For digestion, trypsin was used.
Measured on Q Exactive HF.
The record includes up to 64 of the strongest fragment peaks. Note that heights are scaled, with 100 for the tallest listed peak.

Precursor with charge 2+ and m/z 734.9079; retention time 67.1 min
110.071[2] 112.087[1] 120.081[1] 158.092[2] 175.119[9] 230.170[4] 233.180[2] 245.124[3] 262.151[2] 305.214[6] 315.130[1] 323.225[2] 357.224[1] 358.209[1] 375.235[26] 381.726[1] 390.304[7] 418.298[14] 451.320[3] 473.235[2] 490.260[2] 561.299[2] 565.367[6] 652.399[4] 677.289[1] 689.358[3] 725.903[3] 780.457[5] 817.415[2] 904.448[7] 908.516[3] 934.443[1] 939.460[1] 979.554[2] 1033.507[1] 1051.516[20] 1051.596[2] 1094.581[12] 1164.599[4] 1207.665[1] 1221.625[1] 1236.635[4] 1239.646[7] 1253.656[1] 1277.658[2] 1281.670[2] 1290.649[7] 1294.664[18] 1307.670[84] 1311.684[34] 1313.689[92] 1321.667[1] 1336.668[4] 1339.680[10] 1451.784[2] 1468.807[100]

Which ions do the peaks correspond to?
y1 +R at 175.119; y2 +S at 262.151; y3 +L at 375.235; y4 +D at 490.260; y5 +A at 561.299; y6 +Q at 689.358; y7 +Q at 817.415; y8 +S at 904.448; y9 +F at 1051.516; b1 +[TMTpro]-I at 418.298; b2 +F at 565.367; b3 +S at 652.399; b4 +Q at 780.457; b5 +Q at 908.516; b6 +A at 979.554; b7 +D at 1094.581; b8 +L at 1207.665; y1-NH3 at 158.092; y2-NH3 at 245.124; y3-H2O at 357.224; y3-NH3 at 358.209; y4-NH3 at 473.235; y9-H2O at 1033.507; b9-NH3 at 1277.658; a1 at 390.304; parent-H2O^2 at 725.903; parent at 1468.807; QAD internal at 315.130; imm R-NH3 at 112.087; imm F at 120.081; whole tag at 305.214

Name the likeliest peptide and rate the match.
[TMTpro]-IFSQQADLSR
How sure: almost certain

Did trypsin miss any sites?
Missed sites: 0.

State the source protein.
Serine protease inhibitor A3K (Serpina3k, P05545), residues 332 to 341 (shared; other genes: 1).

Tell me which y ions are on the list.
y1, y2, y3, y4, y5, y6, y7, y8 and y9.

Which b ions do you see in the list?
b1, b2, b3, b4, b5, b6, b7 and b8.